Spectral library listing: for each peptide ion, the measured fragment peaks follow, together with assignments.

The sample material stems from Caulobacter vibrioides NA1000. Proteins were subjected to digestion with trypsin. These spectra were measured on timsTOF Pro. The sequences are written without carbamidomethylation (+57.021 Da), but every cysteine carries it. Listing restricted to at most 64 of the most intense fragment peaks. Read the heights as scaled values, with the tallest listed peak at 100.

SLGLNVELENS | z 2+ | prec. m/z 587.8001
229.0771	27	?
258.1466	30	b(3)
285.1593	41	?
286.0987	22	?
313.1161	20	?
324.0791	18	?
332.1069	17	y(3)-17
343.2292	28	?
345.1603	22	?
349.1373	23	y(3)
356.1637	18	?
356.2264	23	?
367.2426	24	?
372.1847	27	?
405.2150	24	?
406.1461	17	?
415.2156	35	?
423.2938	18	?
426.2047	19	?
439.2681	18	?
446.2014	19	?
454.2279	21	?
462.2306	20	?
468.2495	29	b(5)-17
481.2621	22	?
487.2030	18	?
491.3008	18	?
496.2303	20	?
496.2515	26	?
503.7684	19	?
506.2857	35	?
530.2909	20	?
557.2322	26	?
559.5895	30	?
567.2758	20	?
567.3096	38	b(6)-17
579.8276	21	?
584.3217	20	?
584.3394	18	b(6)
595.2682	19	?
611.2915	22	?
627.2697	21	?
649.3640	23	?
659.3693	26	?
673.3002	29	y(6)-17
678.3444	17	?
696.3564	42	b(7)-17
697.3877	24	?
713.3791	66	b(7)
713.3933	33	?
731.3980	18	?
755.3890	44	?
769.3578	18	?
770.3257	19	?
777.3580	20	?
791.4134	20	?
798.4743	21	?
819.4203	21	?
833.4633	18	?
955.4991	45	b(9)
956.4548	34	y(9)-18
958.5601	23	?
968.5251	100	?
970.5347	22	?
Confidence: 0.98

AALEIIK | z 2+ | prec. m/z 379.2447
215.1409	11	?
225.1965	6	?
234.8383	12	?
243.1309	70	?
256.1682	8	b(3)
260.1938	30	y(2)
260.7862	10	?
261.1827	9	?
279.7902	9	?
295.1431	6	?
296.8076	13	?
297.7987	12	?
314.1617	15	?
314.1724	24	internal ALE
316.1745	10	?
316.7999	7	?
325.1573	11	?
329.2246	6	?
339.0367	5	?
350.1772	10	?
355.4207	2	?
356.2239	50	?
371.2296	9	?
373.2827	42	y(3)
399.2593	5	?
416.2468	10	?
420.2203	8	?
427.2476	44	?
427.3232	11	?
443.2730	10	?
444.2437	11	?
484.3134	47	y(4)-18
486.8620	7	?
502.3206	78	y(4)
530.3156	5	?
584.3593	8	?
597.3845	8	?
599.2902	5	?
615.4086	100	y(5)
644.3767	9	?
686.4449	71	y(6)
Confidence: 0.99

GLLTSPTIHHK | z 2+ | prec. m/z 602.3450
335.1874	30	?
357.2501	24	?
366.7159	27	y(6)^2
367.2103	37	?
412.1637	18	?
421.2282	43	y(3)
454.2622	19	b(5)-18
460.7482	38	y(8)^2
470.2286	30	?
525.7200	28	?
528.7997	41	?
537.2777	20	?
542.3179	19	?
583.2268	22	?
586.3170	15	?
604.3168	27	?
675.3538	22	?
676.7908	22	?
690.3535	29	?
725.2923	24	?
732.4119	63	y(6)
733.4179	63	?
757.3892	24	?
819.4530	51	y(7)
831.4938	20	?
850.4171	19	?
920.4961	30	y(8)
921.5212	24	?
990.5258	31	?
1033.5756	100	y(9)
1034.6025	17	?
Confidence: 0.99

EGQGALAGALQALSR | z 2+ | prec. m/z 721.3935
262.1484	11	y(2)
271.1021	5	?
331.1899	5	?
337.1158	14	?
341.1100	7	?
354.1369	24	b(4)-18
362.1453	5	?
375.2328	9	y(3)
397.1864	6	?
398.1647	6	?
408.1422	7	?
415.1911	4	a(5)
416.2002	5	?
425.1757	24	b(5)-18
426.1619	5	b(5)-17
441.2716	5	?
442.2235	5	?
443.1868	18	b(5)
446.2722	14	y(4)
457.2403	7	?
484.2729	5	?
493.2418	6	?
528.2823	21	?
538.2589	37	b(6)-18
556.2717	18	b(6)
574.3313	23	y(5)
576.3294	4	?
582.2971	10	?
599.3071	10	?
609.3021	20	b(7)-18
610.2819	7	b(7)-17
619.3610	8	y(13)-18^2
624.3839	4	?
627.3084	7	b(7)
628.3085	15	?
628.3566	11	y(13)^2
632.8482	7	?
638.3134	6	?
649.3062	5	?
660.3887	5	?
666.3195	14	b(8)-18
687.3947	5	?
687.4185	13	y(6)
688.4133	10	?
713.3668	6	?
713.3879	4	?
739.3688	5	?
740.4009	6	?
741.4155	5	y(7)-17
815.4756	98	y(8)
886.5087	100	y(9)
888.5436	5	?
899.4750	7	?
929.5484	4	?
970.4976	7	?
999.5923	21	y(10)
1070.6458	5	y(11)
1083.6329	5	?
1084.6300	11	?
1127.6495	35	y(12)
1128.2495	5	?
1156.5570	6	?
1294.6815	5	?
1441.7797	60	precursor
Confidence: 0.99

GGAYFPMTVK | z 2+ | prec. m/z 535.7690
283.1395	9	?
286.1216	3	?
288.1592	22	y(5)^2
304.1279	3	?
311.1378	3	internal YF
314.1364	3	?
321.1551	9	a(4)
323.1389	5	?
325.2116	3	?
327.1019	3	?
327.2337	3	?
333.1559	6	?
344.1613	3	?
347.2261	7	y(3)
349.1556	3	b(4)
352.1177	4	?
358.1905	3	?
361.7084	3	?
369.2066	5	?
423.2074	4	?
426.2404	3	?
429.2127	6	?
430.2447	4	?
434.2462	3	?
448.6569	4	?
453.1761	3	?
472.6594	3	?
478.2113	3	b(5)-18
478.2714	5	y(4)
480.2461	3	?
486.2367	6	?
494.1355	3	?
503.7526	3	?
504.2716	3	?
505.1076	3	?
516.3045	3	?
516.3189	5	?
517.3177	6	?
517.6619	5	?
527.3005	3	?
545.7787	4	?
548.2934	3	?
554.2122	4	?
557.3171	3	y(5)-18
560.2827	5	?
574.2978	7	?
575.3198	100	y(5)
576.2929	9	?
576.3434	4	?
616.3828	7	?
637.8374	3	?
655.8430	3	?
697.3148	3	?
712.8298	4	?
713.3414	3	?
721.3198	4	?
722.3578	6	?
722.3907	67	y(6)
724.3772	4	?
756.3637	5	?
860.4164	4	?
885.4534	43	y(7)
939.2911	3	?
957.4769	3	?
Confidence: 0.99

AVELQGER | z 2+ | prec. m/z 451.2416
217.1039	3	?
222.1231	2	?
227.6056	3	?
242.1498	3	internal LQ
272.1581	2	a(3)
284.1922	2	?
286.1469	2	y(2)-18
298.0866	3	?
301.1564	3	?
314.1931	2	?
317.1245	2	?
337.1498	2	?
342.1223	2	?
344.1606	2	y(3)-17
348.6818	2	?
353.2561	2	?
361.1802	10	y(3)
364.6285	2	?
365.1004	2	?
369.0746	2	?
385.2521	3	?
389.6593	2	?
398.1728	2	?
401.6211	2	?
401.6496	2	?
411.1901	5	?
425.2181	2	?
428.2044	2	?
437.2825	2	?
442.1967	2	?
443.6764	2	?
443.7185	4	?
444.2347	5	?
449.1732	2	?
466.1744	2	?
472.2068	3	?
472.2192	3	y(4)-17
474.2502	2	?
489.2380	24	y(4)
491.2447	3	?
498.2005	2	?
521.2395	2	?
523.2913	2	b(5)-18
547.3005	3	?
567.2856	2	?
585.3177	2	?
595.2722	2	?
597.8054	2	?
602.3262	46	y(5)
602.3472	5	?
644.3510	7	?
676.3382	5	?
695.3468	2	?
699.3401	3	?
713.3503	19	y(6)-18
731.3375	5	?
731.3676	100	y(6)
731.4080	2	?
733.3491	2	?
775.3839	2	?
781.3542	2	?
793.4162	5	?
830.4283	9	y(7)
840.4539	2	?
Confidence: 0.99